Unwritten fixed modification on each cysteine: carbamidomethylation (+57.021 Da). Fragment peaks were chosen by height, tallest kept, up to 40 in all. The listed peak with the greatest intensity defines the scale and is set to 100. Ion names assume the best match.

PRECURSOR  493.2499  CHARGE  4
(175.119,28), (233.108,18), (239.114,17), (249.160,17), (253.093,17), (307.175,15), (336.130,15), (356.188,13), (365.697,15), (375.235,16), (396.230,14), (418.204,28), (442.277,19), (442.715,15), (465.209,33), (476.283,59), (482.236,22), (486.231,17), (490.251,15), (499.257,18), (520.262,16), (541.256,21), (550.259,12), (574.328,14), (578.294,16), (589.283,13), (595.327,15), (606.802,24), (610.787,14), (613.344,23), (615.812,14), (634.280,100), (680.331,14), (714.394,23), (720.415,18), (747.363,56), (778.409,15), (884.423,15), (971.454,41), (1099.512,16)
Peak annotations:
233.108,b4-NH3++
239.114,int. TH
253.093,int. HD
418.204,y3+
442.715,y7++
465.209,b4-NH3+
482.236,b4+
486.231,y8++
541.256,y9-H2O++
550.259,y9++
578.294,b5-NH3+
606.802,y10++
634.280,y5+
747.363,y6+
884.423,y7+
971.454,y8+
1099.512,y9+
Best candidate: KTHDLYIQSHISENRE (0.99)
Calculated mass: 1968.9654 Da
Backbone bonds with an ion: 8 of 15
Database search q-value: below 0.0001
From protein: Guanine deaminase (Gda, Q9R111)
Residues: 231-246
Protein's organism: Mus musculus
Order taken from the database: K1-D4, L5-Y6, S12-E13, N14-E16

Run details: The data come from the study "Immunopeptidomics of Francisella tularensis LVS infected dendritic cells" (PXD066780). The study identifies MHC class II peptides from Francisella tularensis presented by mouse bone marrow-derived dendritic cells infected with the LVS strain or its dsbA deletion mutant, with lipopolysaccharide-stimulated uninfected cells as controls. It also compares the proteomes of in vitro cultured LVS and LVS dsbA mutant bacteria by label-free quantitation. The peptides went into the measurement without being digested by a protease. Source instrument: Q Exactive.